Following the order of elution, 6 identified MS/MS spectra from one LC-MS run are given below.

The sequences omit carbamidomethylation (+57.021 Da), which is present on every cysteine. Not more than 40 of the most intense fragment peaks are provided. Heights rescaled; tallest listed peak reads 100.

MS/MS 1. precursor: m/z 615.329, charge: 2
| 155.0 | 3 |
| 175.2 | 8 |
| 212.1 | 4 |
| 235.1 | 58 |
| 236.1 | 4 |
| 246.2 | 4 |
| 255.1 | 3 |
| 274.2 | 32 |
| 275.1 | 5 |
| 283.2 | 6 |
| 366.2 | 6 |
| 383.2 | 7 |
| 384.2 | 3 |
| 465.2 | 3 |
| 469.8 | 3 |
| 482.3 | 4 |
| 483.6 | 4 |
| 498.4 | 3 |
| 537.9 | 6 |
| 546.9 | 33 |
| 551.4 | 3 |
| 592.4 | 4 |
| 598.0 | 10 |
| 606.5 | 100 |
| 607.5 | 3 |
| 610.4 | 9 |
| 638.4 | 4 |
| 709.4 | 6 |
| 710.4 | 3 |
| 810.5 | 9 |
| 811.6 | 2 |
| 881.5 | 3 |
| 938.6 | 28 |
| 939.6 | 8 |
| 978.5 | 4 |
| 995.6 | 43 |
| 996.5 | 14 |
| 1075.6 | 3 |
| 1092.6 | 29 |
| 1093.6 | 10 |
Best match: HPGGATVQVHAR, 99%
Modifications: none; Cleavages seen: 11 of 11
Fragment assignments:
* 175.2 = y1
* 246.2 = y2
* 383.2 = y3
* 482.3 = y4
* 610.4 = y5
* 709.4 = y6
* 810.5 = y7
* 881.5 = y8
* 938.6 = y9
* 469.8 = y9^2+
* 995.6 = y10
* 498.4 = y10^2+
* 1092.6 = y11
* 546.9 = y11^2+
* 235.1 = b2
* 366.2 = y3-17
* 465.2 = y4-17
* 978.5 = y10-17
* 1075.6 = y11-17
* 274.2 = b3-18
* 606.5 = parent-18^2+
* 710.4 = y6 isotope
* 811.6 = y7 isotope
* 939.6 = y9 isotope
* 996.5 = y10 isotope
* 1093.6 = y11 isotope

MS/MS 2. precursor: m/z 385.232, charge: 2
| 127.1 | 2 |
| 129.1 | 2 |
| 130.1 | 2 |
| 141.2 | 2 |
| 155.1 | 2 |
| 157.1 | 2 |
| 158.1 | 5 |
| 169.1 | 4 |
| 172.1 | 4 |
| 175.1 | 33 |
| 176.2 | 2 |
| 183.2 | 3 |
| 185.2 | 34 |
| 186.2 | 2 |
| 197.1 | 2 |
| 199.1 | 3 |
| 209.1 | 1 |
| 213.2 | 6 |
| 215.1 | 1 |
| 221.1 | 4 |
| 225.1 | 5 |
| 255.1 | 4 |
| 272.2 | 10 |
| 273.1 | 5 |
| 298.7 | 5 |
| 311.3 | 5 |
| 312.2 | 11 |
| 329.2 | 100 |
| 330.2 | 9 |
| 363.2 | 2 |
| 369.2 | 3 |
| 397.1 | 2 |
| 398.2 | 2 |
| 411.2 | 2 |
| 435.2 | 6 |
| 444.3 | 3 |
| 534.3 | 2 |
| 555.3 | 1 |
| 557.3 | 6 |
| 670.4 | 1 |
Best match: VIIDPGR, 95%
Modifications: none; Cleavages seen: 4 of 6
Fragment assignments:
* 175.1 = y1
* 329.2 = y3
* 444.3 = y4
* 557.3 = y5
* 213.2 = b2
* 158.1 = y1-17
* 312.2 = y3-17
* 185.2 = a2

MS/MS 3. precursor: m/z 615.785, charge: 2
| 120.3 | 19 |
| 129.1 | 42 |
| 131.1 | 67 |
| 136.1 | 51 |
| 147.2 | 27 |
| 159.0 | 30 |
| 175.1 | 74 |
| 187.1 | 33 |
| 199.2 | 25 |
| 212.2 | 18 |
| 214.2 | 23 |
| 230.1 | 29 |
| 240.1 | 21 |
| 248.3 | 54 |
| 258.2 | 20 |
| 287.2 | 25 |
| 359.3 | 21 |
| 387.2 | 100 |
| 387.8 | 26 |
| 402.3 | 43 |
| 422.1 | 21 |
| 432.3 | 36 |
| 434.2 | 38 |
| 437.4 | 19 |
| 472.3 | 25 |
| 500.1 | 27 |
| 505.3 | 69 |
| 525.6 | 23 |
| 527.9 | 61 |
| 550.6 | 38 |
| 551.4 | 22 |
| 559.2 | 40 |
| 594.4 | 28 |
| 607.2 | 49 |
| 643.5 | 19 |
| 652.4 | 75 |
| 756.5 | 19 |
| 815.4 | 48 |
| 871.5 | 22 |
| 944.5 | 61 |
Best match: SAQEYFAGETK, 99%
Modifications: none; Cleavages seen: 8 of 10
Fragment assignments:
* 147.2 = y1
* 248.3 = y2
* 434.2 = y4
* 505.3 = y5
* 652.4 = y6
* 815.4 = y7
* 944.5 = y8
* 159.0 = b2
* 287.2 = b3
* 129.1 = y1-18
* 230.1 = y2-18
* 359.3 = y3-18
* 131.1 = a2
* 120.3 = imm. F
* 136.1 = imm. Y

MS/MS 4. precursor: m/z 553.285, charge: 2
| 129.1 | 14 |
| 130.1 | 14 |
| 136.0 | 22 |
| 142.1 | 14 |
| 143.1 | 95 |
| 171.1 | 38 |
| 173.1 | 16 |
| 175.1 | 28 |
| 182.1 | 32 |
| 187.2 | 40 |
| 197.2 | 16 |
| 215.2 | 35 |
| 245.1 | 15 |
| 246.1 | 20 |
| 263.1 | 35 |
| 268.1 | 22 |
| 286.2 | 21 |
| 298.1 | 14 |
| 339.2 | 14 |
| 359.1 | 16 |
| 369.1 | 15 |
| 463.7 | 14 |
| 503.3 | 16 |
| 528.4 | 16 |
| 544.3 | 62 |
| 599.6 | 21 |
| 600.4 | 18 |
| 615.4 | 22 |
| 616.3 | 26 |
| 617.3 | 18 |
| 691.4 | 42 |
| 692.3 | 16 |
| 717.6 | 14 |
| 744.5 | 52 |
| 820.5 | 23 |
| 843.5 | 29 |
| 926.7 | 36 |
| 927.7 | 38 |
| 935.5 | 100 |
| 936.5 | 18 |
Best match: AVDEFGQAIR, 99%
Modifications: none; Cleavages seen: 5 of 9
Fragment assignments:
* 175.1 = y1
* 359.1 = y3
* 691.4 = y6
* 820.5 = y7
* 935.5 = y8
* 171.1 = b2
* 286.2 = b3
* 268.1 = b3-18
* 143.1 = a2
* 692.3 = y6 isotope
* 936.5 = y8 isotope

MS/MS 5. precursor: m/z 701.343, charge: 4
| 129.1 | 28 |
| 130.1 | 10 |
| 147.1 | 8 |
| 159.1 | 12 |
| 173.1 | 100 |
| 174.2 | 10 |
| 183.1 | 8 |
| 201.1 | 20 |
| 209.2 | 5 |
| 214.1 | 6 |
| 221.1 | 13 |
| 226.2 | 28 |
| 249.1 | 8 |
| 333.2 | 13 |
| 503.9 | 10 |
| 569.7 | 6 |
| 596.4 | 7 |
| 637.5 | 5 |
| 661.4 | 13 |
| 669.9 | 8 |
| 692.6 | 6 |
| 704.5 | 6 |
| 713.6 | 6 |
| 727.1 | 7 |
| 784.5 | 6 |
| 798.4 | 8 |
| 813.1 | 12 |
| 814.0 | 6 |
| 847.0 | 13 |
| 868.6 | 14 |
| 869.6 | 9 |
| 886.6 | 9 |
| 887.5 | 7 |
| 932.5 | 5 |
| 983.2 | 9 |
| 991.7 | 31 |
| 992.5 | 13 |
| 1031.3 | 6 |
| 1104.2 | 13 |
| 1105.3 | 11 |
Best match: TVTFM(ox)PKPLFGDNGSGMHAHQSLWK, 99%
Modifications: oxidation on M5; Cleavages seen: 12 of 24
Fragment assignments:
* 147.1 = y1
* 333.2 = y2
* 798.4 = y6
* 503.9 = y8^2+
* 669.9 = y12^2+
* 727.1 = y13^2+
* 784.5 = y14^2+
* 813.1 = y15^2+
* 886.6 = y16^2+
* 991.7 = y18^2+
* 1104.2 = y20^2+
* 201.1 = b2
* 596.4 = b5
* 129.1 = y1-18
* 183.1 = b2-18
* 173.1 = a2
* 159.1 = imm. W

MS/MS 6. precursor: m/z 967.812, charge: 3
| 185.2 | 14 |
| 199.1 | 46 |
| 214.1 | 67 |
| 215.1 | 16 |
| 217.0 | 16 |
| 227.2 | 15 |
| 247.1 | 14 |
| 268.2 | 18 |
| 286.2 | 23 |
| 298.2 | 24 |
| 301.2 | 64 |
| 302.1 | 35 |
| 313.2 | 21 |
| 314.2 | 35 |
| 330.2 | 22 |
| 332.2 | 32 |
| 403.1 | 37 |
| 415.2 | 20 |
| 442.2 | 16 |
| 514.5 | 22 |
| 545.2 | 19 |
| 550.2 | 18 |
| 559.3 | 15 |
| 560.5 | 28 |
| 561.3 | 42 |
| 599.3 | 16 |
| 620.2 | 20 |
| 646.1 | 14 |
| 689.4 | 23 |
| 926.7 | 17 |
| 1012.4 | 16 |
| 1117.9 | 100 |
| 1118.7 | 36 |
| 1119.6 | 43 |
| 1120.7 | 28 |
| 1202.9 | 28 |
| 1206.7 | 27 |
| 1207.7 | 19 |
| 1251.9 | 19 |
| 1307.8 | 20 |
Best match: DTDAM(ox)TALLADDVVFTSPVAYKPYPGK, 90%
Modifications: oxidation on M5; Cleavages seen: 10 of 26
Fragment assignments:
* 301.2 = y3
* 561.3 = y5
* 689.4 = y6
* 1119.6 = y10
* 560.5 = y10^2+
* 1206.7 = y11
* 1307.8 = y12
* 217.0 = b2
* 332.2 = b3
* 403.1 = b4
* 550.2 = b5
* 199.1 = b2-18
* 314.2 = b3-18
* 1120.7 = y10 isotope
* 1207.7 = y11 isotope

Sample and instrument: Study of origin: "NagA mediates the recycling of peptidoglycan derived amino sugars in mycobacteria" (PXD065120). The sample analysed here came from Mycolicibacterium smegmatis. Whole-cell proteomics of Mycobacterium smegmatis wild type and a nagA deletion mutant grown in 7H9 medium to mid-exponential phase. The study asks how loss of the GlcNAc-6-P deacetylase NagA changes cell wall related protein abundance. Cleaved with trypsin. Instrument | Orbitrap Fusion. MS2 resolution: low (0.5 m/z tolerance).